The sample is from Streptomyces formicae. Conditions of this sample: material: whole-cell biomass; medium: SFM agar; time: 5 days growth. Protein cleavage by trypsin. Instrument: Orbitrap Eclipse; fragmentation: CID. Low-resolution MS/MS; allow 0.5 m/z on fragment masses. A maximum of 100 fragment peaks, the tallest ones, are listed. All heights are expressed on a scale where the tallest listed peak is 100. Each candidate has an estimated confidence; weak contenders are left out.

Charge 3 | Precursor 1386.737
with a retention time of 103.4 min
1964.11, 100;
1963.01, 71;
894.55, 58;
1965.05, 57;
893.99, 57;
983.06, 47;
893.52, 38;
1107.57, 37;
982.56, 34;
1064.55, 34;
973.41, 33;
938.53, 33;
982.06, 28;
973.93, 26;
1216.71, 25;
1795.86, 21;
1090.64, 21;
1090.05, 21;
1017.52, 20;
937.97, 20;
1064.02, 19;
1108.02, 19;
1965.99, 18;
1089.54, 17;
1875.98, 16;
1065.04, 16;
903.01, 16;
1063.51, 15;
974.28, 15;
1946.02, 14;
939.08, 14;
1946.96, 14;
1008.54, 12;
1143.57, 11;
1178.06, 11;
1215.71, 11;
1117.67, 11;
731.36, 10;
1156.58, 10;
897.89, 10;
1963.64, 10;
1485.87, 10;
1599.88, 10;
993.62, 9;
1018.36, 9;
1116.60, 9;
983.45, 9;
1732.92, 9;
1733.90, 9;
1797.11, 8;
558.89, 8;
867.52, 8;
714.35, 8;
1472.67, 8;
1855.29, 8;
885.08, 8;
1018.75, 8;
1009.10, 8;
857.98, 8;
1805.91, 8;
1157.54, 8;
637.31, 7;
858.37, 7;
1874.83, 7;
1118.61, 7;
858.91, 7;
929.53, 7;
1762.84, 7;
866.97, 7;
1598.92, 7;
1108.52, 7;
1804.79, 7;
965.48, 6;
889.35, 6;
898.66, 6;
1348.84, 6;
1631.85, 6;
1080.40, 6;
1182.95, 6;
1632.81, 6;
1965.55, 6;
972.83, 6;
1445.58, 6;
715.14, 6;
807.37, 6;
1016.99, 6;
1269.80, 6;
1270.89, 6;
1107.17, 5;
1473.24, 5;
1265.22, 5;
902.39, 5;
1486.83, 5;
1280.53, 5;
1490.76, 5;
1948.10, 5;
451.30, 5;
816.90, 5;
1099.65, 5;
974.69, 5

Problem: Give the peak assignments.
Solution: 451.30 = y1; 637.31 = y3; 807.37 = y5; 993.62 = y7; 1156.58 = y8; 1269.80 = y9; 1485.87 = y11; 1598.92 = y12; 1963.01 = y16; 982.06 = y16(2+); 1064.02 = y17(2+); 1107.57 = y18(2+); 1178.06 = y20(2+); 1472.67 = y26(2+); 731.36 = b4; 1017.52 = b7; 1116.60 = b8; 558.89 = b8(2+); 1215.71 = b9; 1631.85 = b13; 1732.92 = b14; 1874.83 = b16; 1946.02 = b17; 973.41 = b17(2+); 1016.99 = b18(2+); 1099.65 = b8-NH3; 1089.54 = b19-H2O(2+); 1018.36 = b7 M+1; 1157.54 = y8 M+1; 1270.89 = y9 M+1; 1486.83 = y11 M+1; 1632.81 = b13 M+1; 1733.90 = b14 M+1; 1946.96 = b17 M+1

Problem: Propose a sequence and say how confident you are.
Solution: [TMTpro]-VVDITGQVVTEDATAAASYPAPVITDIYGEAVDAK[TMTpro] (confident, 99%)